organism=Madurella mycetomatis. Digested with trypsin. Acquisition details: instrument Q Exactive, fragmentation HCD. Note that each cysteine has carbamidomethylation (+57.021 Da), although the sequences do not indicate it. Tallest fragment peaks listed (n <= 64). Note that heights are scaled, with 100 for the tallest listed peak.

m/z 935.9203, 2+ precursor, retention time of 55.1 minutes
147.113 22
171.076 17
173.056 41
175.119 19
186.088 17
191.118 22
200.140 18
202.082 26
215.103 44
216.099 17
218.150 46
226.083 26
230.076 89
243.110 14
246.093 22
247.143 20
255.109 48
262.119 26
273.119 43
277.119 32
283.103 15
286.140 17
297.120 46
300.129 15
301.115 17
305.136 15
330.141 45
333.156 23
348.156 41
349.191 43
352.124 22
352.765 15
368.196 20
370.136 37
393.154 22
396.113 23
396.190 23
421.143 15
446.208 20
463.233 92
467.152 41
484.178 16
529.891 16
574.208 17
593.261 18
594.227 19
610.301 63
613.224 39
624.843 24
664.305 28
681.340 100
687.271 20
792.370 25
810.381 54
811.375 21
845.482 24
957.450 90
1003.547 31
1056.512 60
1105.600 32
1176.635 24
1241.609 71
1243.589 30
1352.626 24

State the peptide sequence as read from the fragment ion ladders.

The precursor ion (m/z 935.9203, charge 2+) has a neutral mass of 1869.826 Da.

y-ion ladder, read starting at the C-terminus, from H2O plus a proton (19.018):
y1 147.113: +128.095 = K
y2 218.150: +71.037 = A
y3 349.191: +131.041 = M
y4 463.233: +114.042 = N
y5 610.301: +147.068 = F
y6 681.340: +71.039 = A
y7 810.381: +129.041 = E
y8 957.450: +147.069 = F
y9 1056.512: +99.062 = V
y11 1241.609: +185.097 = tentatively A + N, or G + K, or G + Q, order unknown
Delta (MH+ - last y): 629.22 = a gap that this step does not resolve

b series, reading in from the N-terminus, initial value a proton (1.007):
b2 173.056: +172.049 = tentatively D + G, order unknown
b3 230.076: +57.020 = G
b4 301.115: +71.039 = A
b ion 687.271: +386.156 = a gap that this step does not resolve

Given the precursor mass, the b ion at 301.115 and the y ion at 1241.609 break bonds that are 329.12 apart: a gap that this step does not resolve
Given the precursor mass, the b ion at 687.271 and the y ion at 1241.609 break bonds that are 57.04 apart: G
Given the precursor mass, the b ion at 687.271 and the y ion at 1056.512 break bonds that are 128.06 apart: Q

Putting the steps together: <172.049>GA<329.12>GQVFEAFNMAK. This is not a full sequence.

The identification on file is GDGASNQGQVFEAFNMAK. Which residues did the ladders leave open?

GD accounts for the 172.049 gap (calc. 172.048).
SNQ accounts for the 329.12 gap (calc. 329.134).
Whole peptide: calculated 1869.832 Da, measured 1869.826.

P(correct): 0.99
Assignments:
681.340: y6
463.233: y4
957.450: y8
230.076: b3
1241.609: y11
610.301: y5
1056.512: y9
810.381: y7
218.150: y2
330.141: SNQ internal
349.191: y3
273.119: a4
173.056: b2
348.156: FEA internal
613.224: b7-NH3
370.136: b5-H2O
277.119: FE internal
262.119: FN internal
202.082: a3
792.370: y7-H2O
1352.626: y12-NH3
333.156: AFN internal
246.093: NM internal
147.113: y1
687.271: b8
446.208: y4-NH3
247.143: VF internal
200.140: y2-H2O
186.088: QG internal
301.115: b4
216.099: GAS internal
484.178: b6-H2O
283.103: b4-H2O
300.129: NQG internal
243.110: NQ internal